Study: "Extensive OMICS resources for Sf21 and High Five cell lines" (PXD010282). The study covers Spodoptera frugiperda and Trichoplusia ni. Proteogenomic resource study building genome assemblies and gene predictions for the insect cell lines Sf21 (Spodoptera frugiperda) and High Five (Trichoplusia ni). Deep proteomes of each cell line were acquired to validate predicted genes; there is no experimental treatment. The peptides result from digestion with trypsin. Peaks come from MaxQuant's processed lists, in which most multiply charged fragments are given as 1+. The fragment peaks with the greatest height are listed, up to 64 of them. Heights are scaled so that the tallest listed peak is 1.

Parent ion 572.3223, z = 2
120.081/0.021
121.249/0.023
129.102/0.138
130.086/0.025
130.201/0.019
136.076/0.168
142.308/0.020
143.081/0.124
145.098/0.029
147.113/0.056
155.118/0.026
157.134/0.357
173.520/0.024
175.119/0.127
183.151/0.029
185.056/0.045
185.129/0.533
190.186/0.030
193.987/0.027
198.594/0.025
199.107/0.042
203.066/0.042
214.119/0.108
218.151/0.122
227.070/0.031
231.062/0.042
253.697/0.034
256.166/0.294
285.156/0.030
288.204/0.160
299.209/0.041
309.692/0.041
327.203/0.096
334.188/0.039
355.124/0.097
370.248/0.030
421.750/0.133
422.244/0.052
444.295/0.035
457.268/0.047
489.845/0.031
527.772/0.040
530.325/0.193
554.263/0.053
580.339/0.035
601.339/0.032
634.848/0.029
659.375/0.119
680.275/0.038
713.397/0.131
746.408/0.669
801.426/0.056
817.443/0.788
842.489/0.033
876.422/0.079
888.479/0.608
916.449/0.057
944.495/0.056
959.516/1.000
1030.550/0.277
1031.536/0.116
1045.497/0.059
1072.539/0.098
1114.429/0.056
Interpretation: LAAAASELELR
Conf.: very strong
Modified residues: none | Intensity explained: 69% | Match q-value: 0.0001 | Observed mass: 1142.630 Da | Order not fixed by the main ion series: L8-E9
What each peak is:
120.081/0.021 "unknown"
121.249/0.023 "unknown"
129.102/0.138 "unknown"
130.086/0.025 "unknown"
130.201/0.019 "unknown"
136.076/0.168 "unknown"
142.308/0.020 "unknown"
143.081/0.124 "internal-AA"
145.098/0.029 "unknown"
147.113/0.056 "unknown"
155.118/0.026 "unknown"
157.134/0.357 "a2"
173.520/0.024 "unknown"
175.119/0.127 "y1"
183.151/0.029 "unknown"
185.056/0.045 "unknown"
185.129/0.533 "b2"
190.186/0.030 "unknown"
193.987/0.027 "unknown"
198.594/0.025 "unknown"
199.107/0.042 "unknown"
203.066/0.042 "unknown"
214.119/0.108 "internal-AAA"
218.151/0.122 "unknown"
227.070/0.031 "unknown"
231.062/0.042 "unknown"
253.697/0.034 "unknown"
256.166/0.294 "b3"
285.156/0.030 "internal-AAAA"
288.204/0.160 "y2"
299.209/0.041 "a4"
309.692/0.041 "unknown"
327.203/0.096 "b4"
334.188/0.039 "unknown"
355.124/0.097 "unknown"
370.248/0.030 "unknown"
421.750/0.133 "unknown"
422.244/0.052 "unknown"
444.295/0.035 "unknown"
457.268/0.047 "unknown"
489.845/0.031 "unknown"
527.772/0.040 "unknown"
530.325/0.193 "y4"
554.263/0.053 "unknown"
580.339/0.035 "unknown"
601.339/0.032 "unknown"
634.848/0.029 "unknown"
659.375/0.119 "y5"
680.275/0.038 "unknown"
713.397/0.131 "unknown"
746.408/0.669 "y6"
801.426/0.056 "unknown"
817.443/0.788 "y7"
842.489/0.033 "unknown"
876.422/0.079 "unknown"
888.479/0.608 "y8"
916.449/0.057 "unknown"
944.495/0.056 "unknown"
959.516/1.000 "y9"
1030.550/0.277 "y10"
1031.536/0.116 "unknown"
1045.497/0.059 "unknown"
1072.539/0.098 "unknown"
1114.429/0.056 "unknown"